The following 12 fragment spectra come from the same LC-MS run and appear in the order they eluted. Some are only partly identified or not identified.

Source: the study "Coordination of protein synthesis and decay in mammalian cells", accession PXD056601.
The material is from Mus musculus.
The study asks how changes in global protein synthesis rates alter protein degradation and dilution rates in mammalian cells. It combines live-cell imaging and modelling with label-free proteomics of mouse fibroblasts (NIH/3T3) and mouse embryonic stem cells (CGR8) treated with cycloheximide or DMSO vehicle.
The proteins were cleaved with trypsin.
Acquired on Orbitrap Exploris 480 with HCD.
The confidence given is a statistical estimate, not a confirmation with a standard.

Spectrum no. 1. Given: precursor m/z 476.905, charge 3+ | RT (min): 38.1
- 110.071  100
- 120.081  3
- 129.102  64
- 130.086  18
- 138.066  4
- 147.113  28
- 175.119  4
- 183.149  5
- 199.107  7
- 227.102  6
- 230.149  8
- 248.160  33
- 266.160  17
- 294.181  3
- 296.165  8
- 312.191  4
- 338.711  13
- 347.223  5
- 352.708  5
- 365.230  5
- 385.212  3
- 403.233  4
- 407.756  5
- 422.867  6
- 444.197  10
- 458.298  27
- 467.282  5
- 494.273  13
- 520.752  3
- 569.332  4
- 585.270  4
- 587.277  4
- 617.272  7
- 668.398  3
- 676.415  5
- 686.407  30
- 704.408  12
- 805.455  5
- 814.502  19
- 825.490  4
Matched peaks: 110.071 immonium H; 129.102 y1-H2O; 130.086 y1-NH3; 147.113 y1; 266.160 y5^2+; 617.272 b6
Top hit: HGADVHHGSVGLDK - 0.50

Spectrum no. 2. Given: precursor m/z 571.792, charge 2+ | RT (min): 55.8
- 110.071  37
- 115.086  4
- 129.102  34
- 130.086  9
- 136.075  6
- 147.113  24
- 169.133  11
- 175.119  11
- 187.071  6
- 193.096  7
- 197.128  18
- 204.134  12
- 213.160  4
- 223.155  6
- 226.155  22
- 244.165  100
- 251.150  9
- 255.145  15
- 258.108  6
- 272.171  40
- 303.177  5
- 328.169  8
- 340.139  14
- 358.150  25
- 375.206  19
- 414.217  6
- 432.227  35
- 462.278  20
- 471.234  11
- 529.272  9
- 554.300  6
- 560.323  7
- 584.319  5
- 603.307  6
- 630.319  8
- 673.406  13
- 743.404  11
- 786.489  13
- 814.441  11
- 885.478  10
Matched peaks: 175.119 y1; 187.071 b2; 258.108 b3; 303.177 y2; 529.272 y4; 630.319 y5; 743.404 y6; 814.441 y7; 885.478 y8
Top hit: AN(+0.98)AAALTPEQR - 0.99
Elemental formula: C47H79N15O18; Theoretical neutral mass: 1141.5728 Da; Bond coverage: 8 of 10

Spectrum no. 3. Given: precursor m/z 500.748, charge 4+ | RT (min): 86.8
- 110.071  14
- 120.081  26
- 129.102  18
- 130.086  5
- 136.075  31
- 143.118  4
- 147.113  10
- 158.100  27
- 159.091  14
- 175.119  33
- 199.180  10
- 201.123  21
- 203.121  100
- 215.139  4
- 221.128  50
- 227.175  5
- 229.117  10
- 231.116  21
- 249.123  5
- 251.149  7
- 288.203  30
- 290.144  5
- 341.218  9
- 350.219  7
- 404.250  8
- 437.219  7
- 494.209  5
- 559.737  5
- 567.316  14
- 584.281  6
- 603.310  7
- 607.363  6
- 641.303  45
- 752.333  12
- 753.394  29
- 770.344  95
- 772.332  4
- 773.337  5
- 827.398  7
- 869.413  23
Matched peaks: 110.071 immonium H; 129.102 y1-H2O; 130.086 y1-NH3; 136.075 immonium Y; 147.113 y1; 159.091 immonium W; 199.180 a2; 227.175 b2; 773.337 y12^2+
Top hit: ILDIAC(+57.02)WVHHKYN(+0.98)SDK - 0.35

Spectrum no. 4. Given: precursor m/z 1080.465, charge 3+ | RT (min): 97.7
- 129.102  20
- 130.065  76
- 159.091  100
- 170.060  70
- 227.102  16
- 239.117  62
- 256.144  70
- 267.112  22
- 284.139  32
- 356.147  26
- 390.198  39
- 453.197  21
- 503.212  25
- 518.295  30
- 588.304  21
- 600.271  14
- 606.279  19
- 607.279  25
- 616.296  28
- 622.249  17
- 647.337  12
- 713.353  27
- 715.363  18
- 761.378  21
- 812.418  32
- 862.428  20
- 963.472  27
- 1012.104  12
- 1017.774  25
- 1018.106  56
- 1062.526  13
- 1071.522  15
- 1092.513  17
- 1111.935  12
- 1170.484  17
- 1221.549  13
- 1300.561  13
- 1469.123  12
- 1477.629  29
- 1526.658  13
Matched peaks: 159.091 immonium W; 256.144 a2; 284.139 b2; 356.147 int PEE; 390.198 y3; 453.197 int PPEE; 503.212 int PEEF; 518.295 y4; 616.296 int PEEFL; 647.337 y5; 713.353 int PPEEFL; 715.363 int PEEFLV; 761.378 y6; 862.428 y7; 963.472 y8; 1017.774 y25^3+; 1018.106 y25^3+ isotope; 1092.513 y9; 1111.935 y18-NH3^2+; 1221.549 y10; 1469.123 y24-NH3^2+; 1477.629 y24^2+
Top hit: WPPEEFLVQEDEQDNC(+57.02)EETTNEKKDQ at M+2 - 0.70 / WPPEEFLVQEDEQDN(+0.98)C(+57.02)EETTNEKKDQ at M+1 - 0.10
The 1 Da shift has two readings: isotope or deamidation.

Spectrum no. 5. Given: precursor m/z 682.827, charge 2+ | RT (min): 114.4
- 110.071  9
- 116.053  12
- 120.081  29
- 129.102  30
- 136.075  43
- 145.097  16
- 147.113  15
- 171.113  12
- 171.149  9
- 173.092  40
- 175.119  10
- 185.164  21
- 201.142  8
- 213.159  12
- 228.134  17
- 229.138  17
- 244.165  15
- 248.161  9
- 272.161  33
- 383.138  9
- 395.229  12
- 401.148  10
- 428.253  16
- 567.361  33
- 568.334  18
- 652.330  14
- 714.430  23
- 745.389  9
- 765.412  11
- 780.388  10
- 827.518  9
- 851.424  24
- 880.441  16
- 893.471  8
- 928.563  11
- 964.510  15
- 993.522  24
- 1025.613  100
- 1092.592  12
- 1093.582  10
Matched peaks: 120.081 immonium F; 175.119 y1; 383.138 b3-H2O; 401.148 b3; 780.388 y6; 851.424 y7; 964.510 y8
Top hit: C(+39.99)KEIAEELFSR - 0.40

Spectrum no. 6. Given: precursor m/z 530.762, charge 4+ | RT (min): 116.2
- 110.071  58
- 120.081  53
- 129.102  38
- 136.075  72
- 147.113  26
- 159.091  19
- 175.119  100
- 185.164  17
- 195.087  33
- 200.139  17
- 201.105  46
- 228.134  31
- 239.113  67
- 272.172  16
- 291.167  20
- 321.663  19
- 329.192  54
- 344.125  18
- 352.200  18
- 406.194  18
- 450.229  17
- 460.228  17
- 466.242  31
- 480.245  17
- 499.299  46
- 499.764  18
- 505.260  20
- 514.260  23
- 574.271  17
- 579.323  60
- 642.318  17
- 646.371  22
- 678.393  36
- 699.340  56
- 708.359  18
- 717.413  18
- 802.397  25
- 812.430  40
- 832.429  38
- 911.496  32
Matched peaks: 110.071 immonium H; 120.081 immonium F; 159.091 immonium W; 175.119 y1; 272.172 y2; 329.192 y3; 450.229 b7^2+; 460.228 y4; 499.764 b8^2+; 574.271 y5; 802.397 b6
Top hit: LDHLHWPVFGDLDNMGPR at M+1 - 0.90
Elemental formula: C96H139N27O26S; Theoretical neutral mass: 2118.0105 Da; Bond coverage: 8 of 17; Source protein: Eukaryotic elongation factor 2 kinase (Eef2k, O08796)

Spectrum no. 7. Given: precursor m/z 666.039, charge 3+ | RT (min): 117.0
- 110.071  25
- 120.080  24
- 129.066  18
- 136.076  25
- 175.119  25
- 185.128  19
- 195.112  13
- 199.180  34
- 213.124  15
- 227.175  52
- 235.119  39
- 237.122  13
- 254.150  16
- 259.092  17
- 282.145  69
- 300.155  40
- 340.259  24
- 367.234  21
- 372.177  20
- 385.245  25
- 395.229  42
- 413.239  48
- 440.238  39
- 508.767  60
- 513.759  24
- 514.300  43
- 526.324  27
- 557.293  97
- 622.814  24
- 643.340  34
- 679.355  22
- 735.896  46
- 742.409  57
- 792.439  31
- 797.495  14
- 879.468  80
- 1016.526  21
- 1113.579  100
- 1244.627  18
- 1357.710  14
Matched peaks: none
Top hit: unidentified

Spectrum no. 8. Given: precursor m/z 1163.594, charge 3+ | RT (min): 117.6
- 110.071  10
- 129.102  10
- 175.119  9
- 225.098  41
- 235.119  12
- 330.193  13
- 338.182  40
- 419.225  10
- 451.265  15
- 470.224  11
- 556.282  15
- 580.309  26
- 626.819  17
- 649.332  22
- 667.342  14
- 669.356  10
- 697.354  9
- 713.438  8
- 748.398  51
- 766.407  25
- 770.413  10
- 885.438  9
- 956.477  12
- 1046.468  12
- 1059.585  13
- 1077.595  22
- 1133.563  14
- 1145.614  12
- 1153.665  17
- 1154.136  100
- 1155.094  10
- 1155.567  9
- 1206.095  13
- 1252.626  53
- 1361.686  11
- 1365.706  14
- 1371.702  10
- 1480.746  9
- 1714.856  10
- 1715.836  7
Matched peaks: 110.071 immonium H; 129.102 y1-H2O; 225.098 b2; 338.182 b3; 419.225 y4; 451.265 b4; 470.224 y9-NH3^2+; 556.282 y5; 580.309 b5; 626.819 y12^2+; 649.332 b6-H2O; 667.342 b6; 748.398 b7-H2O; 766.407 b7; 770.413 y7; 885.438 y8; 956.477 y9; 1059.585 b10-H2O; 1077.595 b10; 1155.567 y11; 1206.095 y24^2+; 1252.626 y12; 1361.686 y27^2+; 1365.706 y13; 1480.746 y14; 1714.856 y16
Top hit: SHILESVPTLPGSVEAGVSFDLPAQADTLHSANK at M+1 - 0.99
Elemental formula: C153H243N41O52; Theoretical neutral mass: 3486.7631 Da; Bond coverage: 17 of 33; Source protein: WASH complex subunit 2 (Washc2, Q6PGL7)

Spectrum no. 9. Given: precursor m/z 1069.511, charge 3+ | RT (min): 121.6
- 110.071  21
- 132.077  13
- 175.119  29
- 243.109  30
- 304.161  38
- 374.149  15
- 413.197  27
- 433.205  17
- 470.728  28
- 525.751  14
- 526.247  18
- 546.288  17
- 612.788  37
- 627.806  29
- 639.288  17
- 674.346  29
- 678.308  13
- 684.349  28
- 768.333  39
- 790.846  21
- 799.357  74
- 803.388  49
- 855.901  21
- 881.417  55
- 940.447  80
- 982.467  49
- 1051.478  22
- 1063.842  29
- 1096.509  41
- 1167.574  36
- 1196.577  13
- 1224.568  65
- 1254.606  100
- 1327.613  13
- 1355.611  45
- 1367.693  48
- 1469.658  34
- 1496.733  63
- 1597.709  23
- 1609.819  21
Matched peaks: 110.071 immonium H; 175.119 y1; 243.109 int NQ; 304.161 y2; 374.149 int NQM; 413.197 b3; 433.205 y3; 470.728 y7^2+; 525.751 y8-H2O^2+; 526.247 y8-NH3^2+; 546.288 y4; 612.788 b10^2+; 627.806 y10^2+; 639.288 b5; 674.346 y5; 678.308 b11^2+; 684.349 y11^2+; 768.333 b6; 790.846 b13-NH3^2+; 799.357 b13^2+; 803.388 y6; 855.901 b14^2+; 881.417 b7; 940.447 y7; 982.467 b8; 1051.478 y8-NH3; 1063.842 precursor-NH3^3+; 1096.509 b9; 1167.574 y9; 1196.577 a10; 1224.568 b10; 1254.606 y10; 1327.613 a11; 1355.611 b11; 1367.693 y11; 1469.658 b12; 1496.733 y12; 1597.709 b13; 1609.819 y13
Top hit: C(+39.99)LRPEELTNQMNQIEISVQHEQLEER - 0.70

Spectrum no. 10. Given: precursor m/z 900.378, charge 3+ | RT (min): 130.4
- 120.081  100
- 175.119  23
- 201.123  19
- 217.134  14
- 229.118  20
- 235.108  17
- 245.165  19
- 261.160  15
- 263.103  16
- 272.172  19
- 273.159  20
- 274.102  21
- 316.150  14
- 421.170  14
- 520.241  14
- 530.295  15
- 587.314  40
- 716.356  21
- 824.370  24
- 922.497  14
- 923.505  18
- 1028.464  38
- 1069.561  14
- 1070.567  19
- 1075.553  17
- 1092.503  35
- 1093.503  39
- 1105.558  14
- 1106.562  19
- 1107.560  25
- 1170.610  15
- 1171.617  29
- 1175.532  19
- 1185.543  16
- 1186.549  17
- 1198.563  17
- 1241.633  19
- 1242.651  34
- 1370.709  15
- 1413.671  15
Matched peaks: 120.081 immonium F; 175.119 y1; 272.172 y2; 824.370 y7; 1028.464 y9; 1175.532 y10
Top hit: DSEEMEIDGDPFSAFGFSMNGYPR at M+1 - 0.60

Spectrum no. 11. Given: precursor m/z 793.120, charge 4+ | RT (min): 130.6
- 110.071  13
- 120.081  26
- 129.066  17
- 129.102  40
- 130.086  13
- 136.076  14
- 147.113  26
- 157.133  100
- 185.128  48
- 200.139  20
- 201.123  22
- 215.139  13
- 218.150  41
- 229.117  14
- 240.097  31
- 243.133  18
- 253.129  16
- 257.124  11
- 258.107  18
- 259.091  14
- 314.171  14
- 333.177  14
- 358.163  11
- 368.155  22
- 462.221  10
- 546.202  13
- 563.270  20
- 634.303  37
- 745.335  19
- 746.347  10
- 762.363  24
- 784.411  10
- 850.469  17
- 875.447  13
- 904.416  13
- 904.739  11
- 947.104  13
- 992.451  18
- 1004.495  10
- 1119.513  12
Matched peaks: 129.102 y1-H2O; 130.086 y1-NH3; 147.113 y1; 157.133 a2; 185.128 b2; 200.139 y2-H2O; 201.123 y2-NH3; 215.139 int LE-CO; 218.150 y2; 229.117 int VE; 240.097 int EQ-H2O; 243.133 int LE; 257.124 int QQ; 258.107 int EQ; 259.091 int EE; 314.171 b3; 333.177 y3; 358.163 int VEE; 462.221 y4; 563.270 y5; 634.303 y6; 745.335 y7-NH3; 762.363 y7; 875.447 y8; 992.451 y17^2+; 1004.495 y9; 1119.513 y10
Top hit: ALEQQVEEMKTQLEELEDELQATEDAK plus a sodium ion in place of a proton (+21.982 Da), site not determined - 0.85
Source protein: Myosin-9 (Myh9, Q8VDD5)

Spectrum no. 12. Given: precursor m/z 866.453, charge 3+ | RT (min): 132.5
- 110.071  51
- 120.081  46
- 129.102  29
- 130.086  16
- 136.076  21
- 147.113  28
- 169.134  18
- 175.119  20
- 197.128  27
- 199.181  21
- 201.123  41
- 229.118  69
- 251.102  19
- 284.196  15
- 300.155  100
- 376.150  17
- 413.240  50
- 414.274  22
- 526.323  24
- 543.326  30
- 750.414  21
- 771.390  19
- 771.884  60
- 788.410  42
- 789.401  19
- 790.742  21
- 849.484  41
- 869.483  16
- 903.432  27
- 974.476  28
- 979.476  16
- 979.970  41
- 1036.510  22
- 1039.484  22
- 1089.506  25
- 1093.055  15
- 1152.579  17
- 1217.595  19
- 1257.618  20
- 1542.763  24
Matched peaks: 169.134 int PV-CO; 175.119 y1; 197.128 int PV; 201.123 a2; 229.118 b2; 284.196 int LLG; 300.155 b3; 413.240 b4; 526.323 b5; 543.326 y5; 771.390 y7-NH3; 771.884 y14^2+; 788.410 y7; 903.432 y8; 974.476 y9; 979.970 y18^2+; 1036.510 y19^2+; 1089.506 y10; 1093.055 y20^2+; 1217.595 y11; 1542.763 y14
Top hit: DLAILLGMLDPVEKDAN(+0.98)NMPVTAR - 0.95 / DLAILLGMLDPVEKDANN(+0.98)MPVTAR - 0.05
Same sequence; the site is what is uncertain.
Elemental formula: C112H189N29O37S2; Theoretical neutral mass: 2596.3241 Da; Bond coverage: 13 of 23; Source protein: Peroxiredoxin-6 (Prdx6, Q6A0D0)